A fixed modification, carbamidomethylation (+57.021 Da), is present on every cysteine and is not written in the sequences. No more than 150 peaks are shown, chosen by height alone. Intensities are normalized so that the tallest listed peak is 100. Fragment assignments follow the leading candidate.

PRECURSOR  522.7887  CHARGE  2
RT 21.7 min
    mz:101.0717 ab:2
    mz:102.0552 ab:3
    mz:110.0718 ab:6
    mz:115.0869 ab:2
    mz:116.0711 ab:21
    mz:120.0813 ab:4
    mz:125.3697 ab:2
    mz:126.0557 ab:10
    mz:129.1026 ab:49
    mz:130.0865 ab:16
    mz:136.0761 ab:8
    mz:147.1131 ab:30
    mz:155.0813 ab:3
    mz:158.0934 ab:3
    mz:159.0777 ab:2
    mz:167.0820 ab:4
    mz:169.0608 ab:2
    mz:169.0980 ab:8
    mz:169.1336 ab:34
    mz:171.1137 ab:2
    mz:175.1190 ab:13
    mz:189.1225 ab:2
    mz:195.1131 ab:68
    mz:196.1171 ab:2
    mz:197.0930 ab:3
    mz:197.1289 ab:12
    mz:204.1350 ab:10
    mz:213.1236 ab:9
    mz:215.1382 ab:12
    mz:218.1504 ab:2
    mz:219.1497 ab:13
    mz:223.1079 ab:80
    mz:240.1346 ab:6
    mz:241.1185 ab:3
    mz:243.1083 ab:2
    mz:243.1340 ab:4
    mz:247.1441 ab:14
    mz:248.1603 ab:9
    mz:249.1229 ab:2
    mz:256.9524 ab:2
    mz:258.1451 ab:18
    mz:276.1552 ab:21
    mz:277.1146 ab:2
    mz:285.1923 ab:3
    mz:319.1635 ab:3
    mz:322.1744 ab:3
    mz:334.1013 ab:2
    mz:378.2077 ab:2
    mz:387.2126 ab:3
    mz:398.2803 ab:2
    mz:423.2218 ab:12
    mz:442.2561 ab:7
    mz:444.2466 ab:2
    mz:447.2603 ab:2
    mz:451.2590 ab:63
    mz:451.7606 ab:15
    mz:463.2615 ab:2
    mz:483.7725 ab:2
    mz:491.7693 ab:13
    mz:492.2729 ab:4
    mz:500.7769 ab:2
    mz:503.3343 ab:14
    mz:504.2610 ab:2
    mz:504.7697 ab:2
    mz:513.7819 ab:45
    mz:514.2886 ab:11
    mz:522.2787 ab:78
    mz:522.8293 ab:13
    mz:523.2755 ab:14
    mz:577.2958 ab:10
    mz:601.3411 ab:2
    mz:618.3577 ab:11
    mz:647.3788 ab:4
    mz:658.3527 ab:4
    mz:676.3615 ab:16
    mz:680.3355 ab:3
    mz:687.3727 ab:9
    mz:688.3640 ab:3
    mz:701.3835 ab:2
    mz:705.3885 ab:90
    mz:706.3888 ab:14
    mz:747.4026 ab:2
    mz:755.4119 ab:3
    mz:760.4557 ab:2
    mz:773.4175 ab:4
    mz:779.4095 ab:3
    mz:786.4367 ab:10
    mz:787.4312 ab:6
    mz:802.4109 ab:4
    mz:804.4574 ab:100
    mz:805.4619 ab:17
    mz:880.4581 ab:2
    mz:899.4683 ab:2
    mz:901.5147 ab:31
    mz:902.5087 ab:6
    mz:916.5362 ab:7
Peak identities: 147.1131 [y1] | 218.1504 [y2] | 444.2466 [y4] | 701.3835 [y6] | 159.0777 [b2] | 129.1026 [y1-H2O] | 130.0865 [y1-NH3] | 463.2615 [y9-H2O++] | 880.4581 [b9-H2O] | 513.7819 [precursor-H2O++] | 102.0552 [imm(E)] | 514.2886 [precursor-H2O++ iso1]
Sequence: TGKGEKEPAK (confidence 90%)
Modifications: none; Mass error: +1.6 ppm; Cleavages seen: 5 of 9; Source protein: Leucine-rich repeat-containing protein 43 (LRRC43, Q8N309); Position in protein: 531-540; Stretches of unproven order: T1-G2, K3-G4, E5-K6, E7-P8
Probably co-isolated: KGVITVKDGK, 2+, precursor 522.82. Ions: 204.1350 [y2] | 285.1923 [b3] | 319.1635 [y3] | 398.2803 [b4] | 447.2603 [y4] | 647.3788 [y6] | 760.4557 [y7]

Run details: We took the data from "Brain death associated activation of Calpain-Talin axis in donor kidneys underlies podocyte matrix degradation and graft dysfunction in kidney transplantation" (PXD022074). Source species: Homo sapiens. Sample conditions: run type: fraction series; material: kidney cortex biopsy, pooled; fraction: gel slice 11. Enzyme: trypsin. What were the spectra measured on? Q Exactive HF.